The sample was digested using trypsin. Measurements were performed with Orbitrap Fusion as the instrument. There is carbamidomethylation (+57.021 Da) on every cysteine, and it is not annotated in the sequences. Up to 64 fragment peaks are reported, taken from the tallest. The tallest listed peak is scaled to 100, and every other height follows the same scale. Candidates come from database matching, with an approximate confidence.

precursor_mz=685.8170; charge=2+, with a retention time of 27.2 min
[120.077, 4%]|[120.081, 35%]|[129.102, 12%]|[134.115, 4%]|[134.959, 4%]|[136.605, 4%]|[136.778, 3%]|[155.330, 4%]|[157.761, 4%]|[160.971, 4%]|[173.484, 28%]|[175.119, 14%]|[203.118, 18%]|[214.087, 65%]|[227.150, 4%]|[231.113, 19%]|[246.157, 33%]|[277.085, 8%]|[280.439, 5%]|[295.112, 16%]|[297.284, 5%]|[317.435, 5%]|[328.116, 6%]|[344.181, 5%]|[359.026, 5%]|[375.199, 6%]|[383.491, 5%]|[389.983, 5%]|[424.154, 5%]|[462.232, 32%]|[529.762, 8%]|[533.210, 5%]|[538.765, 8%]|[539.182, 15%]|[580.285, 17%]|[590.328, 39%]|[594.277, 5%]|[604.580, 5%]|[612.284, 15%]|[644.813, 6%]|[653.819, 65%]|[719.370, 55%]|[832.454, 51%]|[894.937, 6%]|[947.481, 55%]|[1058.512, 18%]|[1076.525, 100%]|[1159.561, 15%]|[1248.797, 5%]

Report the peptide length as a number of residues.
It has 11 residues.

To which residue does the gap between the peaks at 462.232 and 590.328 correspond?
Spacing 128.096 -> lysine (K), residue mass 128.095.

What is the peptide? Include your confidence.
FM[Oxidation]EDIEKSEAR (prob. 0.99)

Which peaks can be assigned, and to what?
1076.525: y9
653.819: prec-CH4SO(2+)
947.481: y8
719.370: y6
832.454: y7
590.328: y5
120.081: imm F
246.157: y2
462.232: y4
231.113: b2-CH4SO
1058.512: y9-H2O
580.285: y10-CH4SO(2+)
295.112: b2
612.284: y10(2+)
539.182: b4
1159.561: y10-CH4SO
175.119: y1
529.762: y9-H2O(2+)
538.765: y9(2+)
277.085: internal-M[Oxidation]E
375.199: y3
424.154: b3